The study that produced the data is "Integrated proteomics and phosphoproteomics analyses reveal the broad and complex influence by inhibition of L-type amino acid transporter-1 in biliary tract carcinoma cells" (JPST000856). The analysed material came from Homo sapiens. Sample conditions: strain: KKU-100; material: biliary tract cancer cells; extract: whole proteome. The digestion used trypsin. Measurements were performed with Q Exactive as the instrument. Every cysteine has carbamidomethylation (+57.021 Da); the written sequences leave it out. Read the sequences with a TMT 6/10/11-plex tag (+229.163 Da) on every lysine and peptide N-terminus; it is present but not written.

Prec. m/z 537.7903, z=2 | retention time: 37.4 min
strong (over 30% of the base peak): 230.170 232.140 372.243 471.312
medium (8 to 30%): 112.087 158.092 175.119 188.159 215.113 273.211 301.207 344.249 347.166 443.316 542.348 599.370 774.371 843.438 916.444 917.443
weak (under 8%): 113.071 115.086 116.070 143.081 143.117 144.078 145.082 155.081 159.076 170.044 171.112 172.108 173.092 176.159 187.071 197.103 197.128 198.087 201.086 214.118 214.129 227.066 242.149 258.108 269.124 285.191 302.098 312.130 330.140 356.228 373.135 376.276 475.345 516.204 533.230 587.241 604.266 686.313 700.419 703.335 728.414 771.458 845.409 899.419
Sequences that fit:
* AAVAGEDGR (very high, 99%)
PTMs: only the fixed ones
Chemical formula: C41[13C]4H76N13[15N]O16
Theoretical neutral mass: 1073.5668 Da
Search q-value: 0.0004
Measured neutral mass: 1073.566 Da
Stretches of unproven order: none
Fragment assignments: [(112.087, "immonium R-NH3"), (143.117, "internal AV-CO"), (158.092, "y1-NH3"), (159.076, "internal GE-CO"), (171.112, "internal AV"), (175.119, "y1"), (187.071, "internal GE"), (214.129, "y2-H2O"), (215.113, "y2-NH3"), (230.170, "cleaved tag"), (232.140, "y2"), (242.149, "internal AVA"), (258.108, "internal AGE"), (273.211, "a1"), (301.207, "b1"), (302.098, "internal GED"), (330.140, "y3-NH3"), (344.249, "a2"), (347.166, "y3"), (372.243, "b2"), (373.135, "internal AGED"), (443.316, "a3"), (471.312, "b3"), (516.204, "y5-NH3"), (533.230, "y5"), (542.348, "b4"), (587.241, "y6-NH3"), (599.370, "b5"), (604.266, "y6"), (686.313, "y7-NH3"), (700.419, "a6"), (703.335, "y7"), (728.414, "b6"), (774.371, "y8"), (843.438, "b7")]